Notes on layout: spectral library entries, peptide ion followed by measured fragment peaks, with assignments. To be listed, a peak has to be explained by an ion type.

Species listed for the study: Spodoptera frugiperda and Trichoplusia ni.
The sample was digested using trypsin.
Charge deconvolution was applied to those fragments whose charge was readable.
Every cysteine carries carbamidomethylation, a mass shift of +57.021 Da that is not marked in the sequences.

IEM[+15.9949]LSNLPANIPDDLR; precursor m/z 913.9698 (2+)
175.119	2	y1
213.087	1	int. PD
233.132	2	int. M[+15.9949]L-28
243.134	4	b2
261.127	2	int. M[+15.9949]L
277.085	2	int. EM[+15.9949]
288.203	22	y2
372.157	4	b3-18
385.222	2	y3-18
390.170	14	b3
403.230	6	y3
462.198	1	int. M[+15.9949]LSN
503.257	1	b4
590.285	2	b5
597.298	1	y5-18
598.282	2	y5-17
615.310	29	y5
686.320	2	b6-18
687.307	2	b6-17
704.330	4	b6
753.413	5	b7-64
817.414	5	b7
842.435	2	y7
1010.529	100	y9
1123.614	10	y10
1237.658	14	y11
1307.672	2	y12-17
1324.683	19	y12
1420.734	1	y13-17
1437.781	5	y13
Probability correct: 99%